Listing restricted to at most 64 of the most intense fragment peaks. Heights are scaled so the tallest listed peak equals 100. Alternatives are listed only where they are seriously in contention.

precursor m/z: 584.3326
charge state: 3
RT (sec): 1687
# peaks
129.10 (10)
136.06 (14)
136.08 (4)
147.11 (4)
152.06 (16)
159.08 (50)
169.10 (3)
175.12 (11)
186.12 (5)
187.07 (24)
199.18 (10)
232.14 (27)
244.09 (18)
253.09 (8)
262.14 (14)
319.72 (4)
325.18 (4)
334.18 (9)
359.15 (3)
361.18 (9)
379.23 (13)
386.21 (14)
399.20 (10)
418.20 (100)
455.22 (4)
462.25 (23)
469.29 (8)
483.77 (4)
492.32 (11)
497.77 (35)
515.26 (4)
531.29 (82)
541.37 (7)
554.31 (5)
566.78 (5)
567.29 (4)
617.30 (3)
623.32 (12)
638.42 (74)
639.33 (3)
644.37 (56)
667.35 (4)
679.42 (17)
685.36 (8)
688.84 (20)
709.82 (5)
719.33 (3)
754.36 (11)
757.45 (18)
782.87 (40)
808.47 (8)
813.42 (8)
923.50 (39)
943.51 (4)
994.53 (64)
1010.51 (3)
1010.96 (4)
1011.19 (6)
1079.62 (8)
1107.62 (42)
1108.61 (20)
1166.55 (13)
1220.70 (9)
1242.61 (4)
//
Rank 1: NVRVPIEDALLLGEGR
Match probability: 0.99
Elemental formula: C76H131N23O24
Theoretical neutral mass: 1749.9737 Da
Error: +1.3 ppm
Backbone bonds with an ion: 11 of 15
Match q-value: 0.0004
Source protein: Acyl-CoA dehydrogenase (CCNA_00726, A0A0H3C5E8)
Species: Caulobacter vibrioides
Neutral mass: 1749.976 Da
Order not shown by the fragments: N1-V4, P5-I6
Ions assigned:
* 175.12 = y1+
* 232.14 = y2+
* 361.18 = y3+
* 418.20 = y4+
* 531.29 = y5+
* 644.37 = y6+
* 757.45 = y7+
* 379.23 = y7++
* 943.51 = y9+
* 469.29 = b4+
* 679.42 = b6+
* 808.47 = b7+
* 923.50 = b8+
* 462.25 = b8++
* 994.53 = b9+
* 497.77 = b9++
* 1107.62 = b10+
* 554.31 = b10++
* 1220.70 = b11+
* 186.12 = a2+
* 1079.62 = a10+
* 159.08 = int DA-CO
* 187.07 = int DA
* 244.09 = int GEG
* 455.22 = int PIED
* 639.33 = int PIEDAL

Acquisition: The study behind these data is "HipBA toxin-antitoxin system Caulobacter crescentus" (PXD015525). Biological source: Caulobacter vibrioides NA1000. The sample: strain: NA1000; material: cells; genotype: wild type; time: exponential phase; medium: PYE; extract: SCX fraction, IMAC phosphopeptide enrichment. The digestion used trypsin. The instrument in this experiment was Q Exactive; ions were fragmented by HCD.